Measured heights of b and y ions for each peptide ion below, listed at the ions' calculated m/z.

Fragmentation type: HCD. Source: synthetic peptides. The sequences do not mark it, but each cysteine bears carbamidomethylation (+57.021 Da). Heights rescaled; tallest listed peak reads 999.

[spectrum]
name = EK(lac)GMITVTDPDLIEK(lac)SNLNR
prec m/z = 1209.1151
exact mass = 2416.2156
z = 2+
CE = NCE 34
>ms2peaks
	175.119 <182> <y1>
	289.162 <47> <y2>
	330.166 <206> <b2>
	387.187 <358> <b3>
	402.246 <44> <y3>
	516.289 <111> <y4>
	518.228 <112> <b4>
	603.321 <140> <y5>
	803.437 <122> <y6>
	932.476 <166> <b8>
	932.480 <166> <y7>
	1045.564 <114> <y8>
	1158.648 <277> <y9>
	1370.727 <999> <y11>
	1485.750 <120> <b13>
	1485.754 <120> <y12>
	1586.802 <286> <y13>
	1685.870 <109> <y14>
	1786.918 <161> <y15>

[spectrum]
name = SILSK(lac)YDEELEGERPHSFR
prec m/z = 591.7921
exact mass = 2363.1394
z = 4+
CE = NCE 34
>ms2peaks
	175.119 <133> <y1>
	201.123 <461> <b2>
	314.207 <63> <b3>
	322.169 <10> <y5^2+>
	322.187 <18> <y2>
	400.220 <85> <y6^2+>
	401.239 <81> <b4>
	409.219 <30> <y3>
	409.879 <24> <y10^3+>
	464.741 <25> <y7^2+>
	493.252 <552> <y8^2+>
	546.278 <21> <y4>
	557.773 <639> <y9^2+>
	601.356 <14> <b5>
	614.315 <468> <y10^2+>
	643.331 <171> <y5>
	655.310 <62> <y15^3+>
	678.836 <273> <y11^2+>
	684.320 <14> <y16^3+>
	722.015 <9> <y17^3+>
	743.358 <400> <y12^2+>
	764.419 <11> <b6>
	783.365 <14> <b13^2+>
	800.871 <693> <y13^2+>
	879.446 <12> <b7>
	882.403 <999> <y14^2+>
	982.461 <185> <y15^2+>
	1025.977 <195> <y16^2+>

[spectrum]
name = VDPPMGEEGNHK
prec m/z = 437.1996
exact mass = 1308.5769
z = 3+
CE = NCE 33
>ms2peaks
	147.113 <569> <y1>
	215.103 <759> <b2>
	284.172 <292> <y2>
	385.675 <129> <y7^2+>
	398.215 <84> <y3>
	409.208 <96> <b4>
	455.236 <459> <y4>
	499.722 <999> <y9^2+>
	540.249 <190> <b5>
	548.248 <797> <y10^2+>
	584.279 <263> <y5>
	770.343 <982> <y7>
	901.383 <878> <y8>
	998.436 <823> <y9>

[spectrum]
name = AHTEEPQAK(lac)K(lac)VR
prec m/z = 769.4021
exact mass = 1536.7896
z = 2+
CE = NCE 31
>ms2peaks
	175.119 <145> <y1>
	209.103 <999> <b2>
	274.187 <36> <y2>
	310.151 <238> <b3>
	439.194 <80> <b4>
	474.303 <47> <y3>
	485.788 <39> <y7^2+>
	568.236 <234> <b5>
	632.812 <6> <b10^2+>
	665.289 <1> <b6>
	665.354 <5> <y10^2+>
	674.420 <27> <y4>
	682.346 <22> <b11^2+>
	733.884 <183> <y11^2+>
	745.457 <70> <y5>
	793.348 <10> <b7>
	864.385 <19> <b8>
	873.515 <25> <y6>
	970.568 <619> <y7>
	1064.501 <16> <b9>
	1099.611 <154> <y8>
	1228.653 <228> <y9>
	1264.617 <2> <b10>
	1329.701 <541> <y10>
	1363.685 <3> <b11>
	1466.760 <5> <y11>

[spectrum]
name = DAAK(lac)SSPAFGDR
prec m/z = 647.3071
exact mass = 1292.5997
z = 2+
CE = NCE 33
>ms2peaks
	175.119 <999> <y1>
	187.071 <452> <b2>
	258.108 <857> <b3>
	290.146 <34> <y2>
	347.167 <105> <y3>
	375.182 <50> <y7^2+>
	458.225 <121> <b4>
	494.236 <89> <y4>
	565.273 <39> <y5>
	662.326 <494> <y6>
	729.341 <36> <b7>
	749.358 <318> <y7>
	800.378 <46> <b8>
	836.390 <870> <y8>
	1036.506 <126> <y9>

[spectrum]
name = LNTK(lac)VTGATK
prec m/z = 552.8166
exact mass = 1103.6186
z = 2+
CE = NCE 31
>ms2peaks
	147.113 <235> <y1>
	228.134 <790> <b2>
	239.137 <5> <y5^2+>
	248.160 <270> <y2>
	319.198 <62> <y3>
	329.182 <230> <b3>
	365.211 <4> <b6^2+>
	376.219 <345> <y4>
	388.729 <59> <y7^2+>
	429.240 <11> <b8^2+>
	439.253 <341> <y8^2+>
	477.267 <785> <y5>
	479.764 <10> <b9^2+>
	496.275 <79> <y9^2+>
	529.298 <65> <b4>
	576.335 <977> <y6>
	628.366 <16> <b5>
	729.414 <5> <b6>
	776.451 <590> <y7>
	786.436 <15> <b7>
	857.473 <5> <b8>
	877.499 <999> <y8>
	958.520 <26> <b9>
	991.542 <320> <y9>

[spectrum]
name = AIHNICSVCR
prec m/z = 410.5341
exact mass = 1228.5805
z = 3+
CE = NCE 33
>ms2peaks
	168.078 <5> <y2^2+>
	175.119 <208> <y1>
	185.128 <18> <b2>
	217.613 <22> <y3^2+>
	218.619 <20> <b4^2+>
	275.161 <19> <b5^2+>
	322.187 <328> <b3>
	335.150 <526> <y2>
	341.144 <5> <y5^2+>
	434.218 <341> <y3>
	436.230 <574> <b4>
	448.226 <6> <b8^2+>
	521.250 <999> <y4>
	523.237 <36> <y8^2+>
	549.314 <201> <b5>
	681.281 <245> <y5>
	709.345 <18> <b6>
	794.365 <25> <y6>
	796.377 <12> <b7>
	908.408 <72> <y7>

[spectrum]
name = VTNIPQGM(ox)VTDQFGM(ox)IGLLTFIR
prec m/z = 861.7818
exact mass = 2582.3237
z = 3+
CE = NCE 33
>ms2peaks
	175.119 <164> <y1>
	201.123 <76> <b2>
	288.203 <78> <y2>
	315.166 <498> <b3>
	428.250 <196> <b4>
	435.271 <127> <y3>
	525.303 <10> <b5>
	536.319 <263> <y4>
	540.318 <10> <y9^2+>
	649.403 <275> <y5>
	653.362 <39> <b6>
	710.383 <17> <b7>
	762.487 <159> <y6>
	819.509 <999> <y7>
	857.419 <48> <b8>
	932.593 <375> <y8>
	956.487 <45> <b9>
	1057.535 <20> <b10>
	1078.548 <76> <y19^2+>
	1079.628 <56> <y9>
	1136.650 <255> <y10>
	1172.562 <24> <b11>
	1283.718 <124> <y11>
	1300.620 <45> <b12>
	1411.777 <53> <y12>
	1447.689 <12> <b13>
	1504.710 <12> <b14>
	1526.804 <33> <y13>
	1627.851 <46> <y14>

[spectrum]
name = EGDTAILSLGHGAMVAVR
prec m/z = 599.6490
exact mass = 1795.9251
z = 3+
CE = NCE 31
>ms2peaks
	175.119 <832> <y1>
	187.071 <219> <b2>
	274.187 <55> <y2>
	302.098 <74> <b3>
	345.224 <194> <y3>
	352.200 <99> <y7^2+>
	420.729 <599> <y8^2+>
	444.293 <56> <y4>
	449.240 <208> <y9^2+>
	474.183 <85> <b5>
	505.782 <372> <y10^2+>
	547.777 <92> <b11^2+>
	549.298 <999> <y11^2+>
	575.333 <72> <y5>
	587.267 <85> <b6>
	605.840 <945> <y12^2+>
	611.807 <17> <b13^2+>
	646.370 <215> <y6>
	662.382 <693> <y13^2+>
	697.900 <445> <y14^2+>
	703.392 <636> <y7>
	748.424 <29> <y15^2+>
	762.380 <35> <b16^2+>
	805.938 <23> <y16^2+>
	834.448 <41> <y17^2+>
	840.451 <260> <y8>
	897.472 <396> <y9>
	1010.556 <66> <y10>
	1097.588 <356> <y11>
	1210.672 <27> <y12>

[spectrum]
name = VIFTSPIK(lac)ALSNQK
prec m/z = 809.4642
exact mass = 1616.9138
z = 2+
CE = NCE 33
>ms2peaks
	147.113 <108> <y1>
	213.160 <999> <b2>
	275.171 <48> <y2>
	360.228 <178> <b3>
	389.214 <165> <y3>
	461.276 <74> <b4>
	476.246 <473> <y4>
	487.287 <34> <y8^2+>
	535.814 <196> <y9^2+>
	579.330 <52> <y10^2+>
	589.330 <280> <y5>
	645.361 <74> <b6>
	660.367 <394> <y6>
	860.484 <370> <y7>
	973.568 <74> <y8>
	1070.620 <590> <y9>
	1157.652 <269> <y10>
	1258.700 <142> <y11>
	1405.769 <72> <y12>